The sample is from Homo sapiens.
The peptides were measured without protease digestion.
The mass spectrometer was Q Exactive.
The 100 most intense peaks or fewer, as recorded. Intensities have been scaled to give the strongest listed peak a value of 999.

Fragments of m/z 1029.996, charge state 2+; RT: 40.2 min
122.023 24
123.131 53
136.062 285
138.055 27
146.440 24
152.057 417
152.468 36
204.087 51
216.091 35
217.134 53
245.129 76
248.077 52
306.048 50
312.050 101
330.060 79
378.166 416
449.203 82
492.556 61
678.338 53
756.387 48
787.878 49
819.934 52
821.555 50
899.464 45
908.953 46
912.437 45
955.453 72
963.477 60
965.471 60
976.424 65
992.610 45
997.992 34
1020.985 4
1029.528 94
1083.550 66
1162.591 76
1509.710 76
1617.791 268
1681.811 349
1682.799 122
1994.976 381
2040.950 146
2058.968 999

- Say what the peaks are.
  y3 at 378.166; y4 at 449.203; y6 at 678.338; y8 at 955.453; y9 at 1083.550; y15(2+) at 908.953; b8 at 976.424; b12 at 1509.710; b14 at 1681.811; b16(2+) at 963.477; b8-64 at 912.437; prec-64(2+) at 997.992; prec-18(2+) at 1020.985; prec at 2058.968

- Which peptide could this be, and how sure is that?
  [Acetyl]-AEDM[Oxidation]ETKIKNYKTAPFD
Estimated probability: 99%

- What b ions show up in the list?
  b8, b12, b14 and b16.

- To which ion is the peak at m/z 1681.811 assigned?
  m/z 1681.811 is assigned as b14, that is, the first 14 residues (AEDMETKIKNYKTA), charge 1+.